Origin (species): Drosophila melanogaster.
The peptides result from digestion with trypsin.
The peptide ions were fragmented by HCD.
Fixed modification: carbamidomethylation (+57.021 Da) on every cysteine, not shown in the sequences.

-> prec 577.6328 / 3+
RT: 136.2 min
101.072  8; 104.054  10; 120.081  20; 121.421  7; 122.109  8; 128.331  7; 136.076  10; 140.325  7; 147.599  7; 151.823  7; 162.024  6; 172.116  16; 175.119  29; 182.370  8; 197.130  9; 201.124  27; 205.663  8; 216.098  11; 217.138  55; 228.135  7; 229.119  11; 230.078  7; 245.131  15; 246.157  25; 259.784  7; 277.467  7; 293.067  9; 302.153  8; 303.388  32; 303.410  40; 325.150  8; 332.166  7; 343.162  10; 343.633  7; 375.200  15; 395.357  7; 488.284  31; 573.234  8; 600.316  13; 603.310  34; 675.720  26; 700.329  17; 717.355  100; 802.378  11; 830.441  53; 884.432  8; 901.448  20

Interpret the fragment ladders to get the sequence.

At charge 3+, a precursor m/z of 577.6328 gives a neutral mass of 1729.877 Da.

The y ladder begins at 19.018 (water plus a proton) and is read from the C-terminus:
y1 175.119: +156.101 = R
y2 246.157: +71.038 = A
y3 375.200: +129.043 = E
y4 488.284: +113.084 = L/I
y5 603.310: +115.026 = D
y6 717.355: +114.045 = N
y7 830.441: +113.086 = L/I
From the last y ion to the whole peptide (MH+): 900.44 = an unresolved gap

With a proton (1.007) as the starting point, the b ladder from the N-terminus reads:
b2 245.131: +244.124 = a gap (could be F + P, or L/I + M, in either order)
b3 332.166: +87.035 = S
b 802.378: +470.212 = an unresolved gap
b 901.448: +99.070 = V

Reading, N- to C-terminus: (244.124 Da)S(470.212 Da)VLNDLEAR (unresolved stretches are given as masses). I and L are not distinguished.

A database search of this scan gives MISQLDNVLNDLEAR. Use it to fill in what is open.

244.124 = MI (calculated 244.125)
470.212 = QLDN (calculated 470.213)
Its calculated mass is 1729.867 Da, and the precursor gives 1729.877.

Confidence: 0.99
Peak labels: y1 at 175.12 | y2 at 246.16 | y3 at 375.20 | y4 at 488.28 | y5 at 603.31 | y6 at 717.36 | y7 at 830.44 | b2 at 245.13 | b3 at 332.17 | b7 at 802.38 | b8 at 901.45 | y6-NH3 at 700.33 | a2 at 217.14 | IS internal at 201.12 | SQ internal at 216.10 | LN internal at 228.14 | LD internal at 229.12 | DN internal at 230.08 | LDN internal at 343.16 | imm. Q at 101.07 | imm. M at 104.05